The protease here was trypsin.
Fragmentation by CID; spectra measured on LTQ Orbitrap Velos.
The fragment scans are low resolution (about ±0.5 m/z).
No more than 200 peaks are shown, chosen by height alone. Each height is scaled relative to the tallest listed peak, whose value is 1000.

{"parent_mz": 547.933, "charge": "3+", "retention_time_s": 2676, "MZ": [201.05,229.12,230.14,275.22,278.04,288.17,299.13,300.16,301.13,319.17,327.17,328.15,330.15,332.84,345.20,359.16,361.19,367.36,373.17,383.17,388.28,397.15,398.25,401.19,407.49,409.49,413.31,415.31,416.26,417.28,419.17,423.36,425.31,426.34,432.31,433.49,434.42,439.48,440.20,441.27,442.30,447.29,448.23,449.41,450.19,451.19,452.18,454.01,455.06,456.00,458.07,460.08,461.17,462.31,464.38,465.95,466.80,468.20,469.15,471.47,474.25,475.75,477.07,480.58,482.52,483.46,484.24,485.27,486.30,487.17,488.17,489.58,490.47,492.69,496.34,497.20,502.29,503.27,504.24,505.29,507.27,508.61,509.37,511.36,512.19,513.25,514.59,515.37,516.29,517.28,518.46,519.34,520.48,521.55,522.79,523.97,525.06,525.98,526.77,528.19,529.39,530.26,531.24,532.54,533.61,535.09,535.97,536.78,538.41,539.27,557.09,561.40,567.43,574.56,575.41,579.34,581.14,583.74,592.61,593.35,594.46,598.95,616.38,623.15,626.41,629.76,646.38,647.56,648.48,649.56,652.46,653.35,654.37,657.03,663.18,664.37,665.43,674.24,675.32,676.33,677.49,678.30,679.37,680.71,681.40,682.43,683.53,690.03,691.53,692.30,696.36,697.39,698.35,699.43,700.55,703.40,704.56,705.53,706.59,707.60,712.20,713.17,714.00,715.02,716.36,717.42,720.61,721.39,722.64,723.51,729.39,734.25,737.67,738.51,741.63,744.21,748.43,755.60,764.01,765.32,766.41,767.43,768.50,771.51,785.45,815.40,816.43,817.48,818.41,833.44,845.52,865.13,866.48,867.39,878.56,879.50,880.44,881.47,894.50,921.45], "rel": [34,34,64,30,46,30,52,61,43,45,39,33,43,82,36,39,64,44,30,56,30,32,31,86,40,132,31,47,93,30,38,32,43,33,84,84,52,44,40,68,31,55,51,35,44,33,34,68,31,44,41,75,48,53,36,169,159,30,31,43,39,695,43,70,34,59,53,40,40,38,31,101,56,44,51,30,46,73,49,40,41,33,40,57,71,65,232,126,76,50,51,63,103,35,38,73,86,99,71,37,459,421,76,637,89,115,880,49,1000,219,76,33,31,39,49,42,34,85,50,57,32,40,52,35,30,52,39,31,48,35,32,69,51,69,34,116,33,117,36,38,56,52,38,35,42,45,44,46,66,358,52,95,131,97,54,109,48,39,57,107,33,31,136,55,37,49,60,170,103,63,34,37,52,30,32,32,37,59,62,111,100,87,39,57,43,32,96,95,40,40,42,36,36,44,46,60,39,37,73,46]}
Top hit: IDTQAYTQGPTFSGR
Assignment confidence: very high
Modified residues: none; Elemental formula: C71H108N20O25; Backbone bonds with an ion: 7 of 14; Neutral mass: 1640.777 Da; Residues the ladder does not order: I1-D2, Q4-Y6, T7-Q8, T11-F12, S13-R15
Ion assignments:
229.12 → b2
319.17 → y3
330.15 → b3
332.84 → y6^2
416.26 → y8-H2O^2
475.75 → y9^2
529.39 → b10-H2O^2 or b5
538.41 → b10^2
664.37 → y6
665.43 → y6 isotope
674.24 → b6-H2O
692.30 → b6
703.40 → y7-H2O
704.56 → y7-H2O isotope
707.60 → y13^2
721.39 → y7
921.45 → b8